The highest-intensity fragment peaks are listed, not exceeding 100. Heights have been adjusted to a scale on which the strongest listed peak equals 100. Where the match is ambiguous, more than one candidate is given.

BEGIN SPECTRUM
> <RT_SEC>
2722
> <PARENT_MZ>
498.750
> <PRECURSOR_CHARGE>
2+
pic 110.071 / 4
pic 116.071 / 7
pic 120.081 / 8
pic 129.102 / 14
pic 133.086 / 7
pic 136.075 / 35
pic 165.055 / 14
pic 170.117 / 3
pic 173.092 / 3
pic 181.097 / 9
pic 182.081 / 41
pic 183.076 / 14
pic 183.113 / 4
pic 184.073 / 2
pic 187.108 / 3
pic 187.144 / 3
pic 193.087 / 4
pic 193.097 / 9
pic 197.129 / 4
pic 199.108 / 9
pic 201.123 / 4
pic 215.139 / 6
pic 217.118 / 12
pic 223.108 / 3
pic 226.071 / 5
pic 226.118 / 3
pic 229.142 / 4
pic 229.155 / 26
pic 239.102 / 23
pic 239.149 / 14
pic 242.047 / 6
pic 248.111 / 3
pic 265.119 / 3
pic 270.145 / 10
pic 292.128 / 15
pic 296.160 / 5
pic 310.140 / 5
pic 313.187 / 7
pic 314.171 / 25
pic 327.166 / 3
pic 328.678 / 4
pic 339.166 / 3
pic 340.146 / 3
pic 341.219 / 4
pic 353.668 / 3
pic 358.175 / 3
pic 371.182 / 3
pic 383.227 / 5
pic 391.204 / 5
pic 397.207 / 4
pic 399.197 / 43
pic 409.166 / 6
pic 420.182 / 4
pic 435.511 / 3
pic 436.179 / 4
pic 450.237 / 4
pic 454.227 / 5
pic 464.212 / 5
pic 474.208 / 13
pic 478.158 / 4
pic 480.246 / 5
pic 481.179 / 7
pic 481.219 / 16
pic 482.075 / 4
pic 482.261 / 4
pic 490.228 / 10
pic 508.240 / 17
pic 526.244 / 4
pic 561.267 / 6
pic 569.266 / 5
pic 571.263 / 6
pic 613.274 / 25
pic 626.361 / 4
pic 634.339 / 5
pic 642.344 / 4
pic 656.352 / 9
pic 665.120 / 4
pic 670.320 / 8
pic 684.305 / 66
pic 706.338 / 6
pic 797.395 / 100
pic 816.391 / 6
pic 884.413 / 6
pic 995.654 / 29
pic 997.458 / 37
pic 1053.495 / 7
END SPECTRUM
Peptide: AQIASGMRY
Est. probability: 0.99
Chemical formula: C42H69N13O13S
Monoisotopic mass: 995.4859 Da
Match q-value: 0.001
Source protein: Epithelial discoidin domain-containing receptor 1 (DDR1, Q08345)
Protein's organism: Homo sapiens
Peak annotations:
mz,ion
136.075,imm Y
182.081,y1
183.076,b2-NH3
296.160,b3-NH3
313.187,b3
399.197,y7²⁺
454.227,b5-NH3
526.244,y4
613.274,y5
684.305,y6
797.395,y7

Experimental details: Sample source (organism): Homo sapiens. Sample details: strain: CAMA-1; material: cell line; health: breast adenocarcinoma (HR+); treatment: abemaciclib. Peptides analyzed as is, no protease digest. For these measurements the instrument was LTQ FT.